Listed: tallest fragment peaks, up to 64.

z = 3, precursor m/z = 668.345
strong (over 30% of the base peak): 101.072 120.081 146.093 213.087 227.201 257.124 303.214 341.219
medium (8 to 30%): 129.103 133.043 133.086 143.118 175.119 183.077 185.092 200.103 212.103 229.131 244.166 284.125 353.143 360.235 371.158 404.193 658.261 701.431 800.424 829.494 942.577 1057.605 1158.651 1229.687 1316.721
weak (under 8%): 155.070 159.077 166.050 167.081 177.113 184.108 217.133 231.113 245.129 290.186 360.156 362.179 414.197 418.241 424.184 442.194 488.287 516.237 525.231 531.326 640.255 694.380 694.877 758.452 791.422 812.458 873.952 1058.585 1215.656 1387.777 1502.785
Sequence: [Carbamidomethyl]-AQFPDASATDLQGLIDKR
ID confidence: 65%
Precursor neutral mass: 2002.013 Da
Matched peaks: a1 (101.07), imm. F (120.08), int(AS) (159.08), y1 (175.12), int(PD-CO) (185.09), int(PD) (213.09), int(FP-CO) (217.13), a2 (229.13), int(FP) (245.13), b2 (257.12), int(PDA) (284.13), y2 (303.21), int(FPD) (360.16), int(PDAS) (371.16), b3 (404.19), int(DLQG) (414.20), y3 (418.24), int(PDASA) (442.19), y4 (531.33), y13++ (694.38), y13++ isotope (694.88), y6 (701.43), y15-H2O++ (791.42), y15++ (800.42), y7-NH3 (812.46), y7 (829.49), y16++ (873.95), y8 (942.58), y9 (1057.61), y10 (1158.65), y11 (1229.69), y12 (1316.72), y14 (1502.79)

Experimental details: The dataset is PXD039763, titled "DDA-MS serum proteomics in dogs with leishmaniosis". The analysed material came from Canis lupus familiaris. Experimental condition: material: serum; extract: SCX elution 100 mM NH4HCO3. Cleavage enzyme: trypsin. Acquisition was done on Q Exactive.